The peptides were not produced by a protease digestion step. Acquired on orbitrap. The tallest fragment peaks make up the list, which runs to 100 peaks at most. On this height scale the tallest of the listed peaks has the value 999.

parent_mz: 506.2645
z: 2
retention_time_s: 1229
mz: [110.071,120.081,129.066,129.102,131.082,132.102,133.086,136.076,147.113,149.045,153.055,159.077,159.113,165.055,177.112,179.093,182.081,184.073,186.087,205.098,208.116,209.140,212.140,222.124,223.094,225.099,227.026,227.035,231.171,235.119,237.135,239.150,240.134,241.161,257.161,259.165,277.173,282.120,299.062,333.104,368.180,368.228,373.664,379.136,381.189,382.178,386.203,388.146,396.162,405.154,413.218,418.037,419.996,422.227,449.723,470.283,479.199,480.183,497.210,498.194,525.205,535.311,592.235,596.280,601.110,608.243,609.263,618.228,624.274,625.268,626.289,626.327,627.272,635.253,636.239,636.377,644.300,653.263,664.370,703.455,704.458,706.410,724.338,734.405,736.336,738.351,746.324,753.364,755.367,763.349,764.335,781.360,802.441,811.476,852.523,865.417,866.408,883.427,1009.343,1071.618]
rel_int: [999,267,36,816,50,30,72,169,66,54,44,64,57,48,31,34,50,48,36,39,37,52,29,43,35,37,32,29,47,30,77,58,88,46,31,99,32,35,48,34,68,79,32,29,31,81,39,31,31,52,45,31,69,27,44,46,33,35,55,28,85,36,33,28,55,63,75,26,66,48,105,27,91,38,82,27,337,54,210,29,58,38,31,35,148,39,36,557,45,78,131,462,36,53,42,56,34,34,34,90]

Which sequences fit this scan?
- KQENHGSLV	95%

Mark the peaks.
231.17: y2
626.33: y6
755.37: y7
883.43: y8
257.16: b2
386.20: b3
781.36: b7
865.42: y8-H2O
866.41: y8-NH3
239.15: b2-H2O
240.13: b2-NH3
763.35: b7-H2O
764.34: b7-NH3
382.18: b7-H2O++
753.36: a7
282.12: HGS internal
396.16: NHGS internal
110.07: immonium H

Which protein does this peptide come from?
Zinc finger protein with KRAB and SCAN domains 3 (ZKSCAN3, Q9BRR0), residues 242 to 250.

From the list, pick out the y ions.
y2, y6, y7 and y8.

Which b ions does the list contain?
b2, b3 and b7.